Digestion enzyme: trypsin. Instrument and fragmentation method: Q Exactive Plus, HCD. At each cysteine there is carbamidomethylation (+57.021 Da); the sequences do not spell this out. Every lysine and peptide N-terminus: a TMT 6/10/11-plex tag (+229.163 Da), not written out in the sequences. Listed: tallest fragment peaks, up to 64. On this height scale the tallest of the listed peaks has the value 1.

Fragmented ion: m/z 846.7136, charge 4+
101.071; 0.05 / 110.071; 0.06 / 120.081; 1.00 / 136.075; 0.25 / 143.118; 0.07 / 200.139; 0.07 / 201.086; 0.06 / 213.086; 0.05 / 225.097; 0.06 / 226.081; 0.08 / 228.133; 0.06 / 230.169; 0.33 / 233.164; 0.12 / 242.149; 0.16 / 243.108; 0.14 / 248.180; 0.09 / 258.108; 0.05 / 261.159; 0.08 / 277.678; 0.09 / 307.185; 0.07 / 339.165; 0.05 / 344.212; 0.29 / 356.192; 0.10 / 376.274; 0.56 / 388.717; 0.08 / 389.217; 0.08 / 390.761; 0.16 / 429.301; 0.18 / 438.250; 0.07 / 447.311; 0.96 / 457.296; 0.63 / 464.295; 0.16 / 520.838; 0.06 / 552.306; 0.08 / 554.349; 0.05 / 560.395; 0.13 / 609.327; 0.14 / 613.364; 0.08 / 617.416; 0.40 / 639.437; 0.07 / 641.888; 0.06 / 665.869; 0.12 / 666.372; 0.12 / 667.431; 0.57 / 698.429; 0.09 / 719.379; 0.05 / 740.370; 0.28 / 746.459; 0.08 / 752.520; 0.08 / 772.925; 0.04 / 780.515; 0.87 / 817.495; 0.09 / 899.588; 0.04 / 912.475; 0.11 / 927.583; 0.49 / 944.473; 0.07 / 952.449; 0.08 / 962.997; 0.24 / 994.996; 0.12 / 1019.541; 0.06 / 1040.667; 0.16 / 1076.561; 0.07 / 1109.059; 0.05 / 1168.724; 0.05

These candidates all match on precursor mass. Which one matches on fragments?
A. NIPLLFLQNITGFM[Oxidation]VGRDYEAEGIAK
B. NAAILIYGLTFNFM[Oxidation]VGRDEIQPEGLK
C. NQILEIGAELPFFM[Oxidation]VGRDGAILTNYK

NIPLLFLQNITGFM[Oxidation]VGRDYEAEGIAK (A). Ion types: b and y; matched: 17 for A, 2 for B and 3 for C.

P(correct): 0.99
Peak labels:
376.274,y1
447.311,y2
560.395,y3
617.416,y4
746.459,y5
817.495,y6
719.379,y11(2+)
944.473,y15(2+)
994.996,y16(2+)
344.212,b1
457.296,b2
554.349,b3
667.431,b4
780.515,b5
927.583,b6
1040.667,b7
1168.724,b8
912.475,y15-CH4SO(2+)
962.997,y16-CH4SO(2+)
429.301,a2
639.437,a4
752.520,a5
899.588,a6
200.139,internal-NI-CO
201.086,internal-EA
228.133,internal-NI
233.164,internal-LF-CO
242.149,internal-LQ
243.108,internal-QN
258.108,internal-AEG
261.159,internal-LF
356.192,internal-LQN
389.217,internal-FLQ
101.071,imm(Q)
120.081,imm(F)
136.075,imm(Y)
230.169,whole tag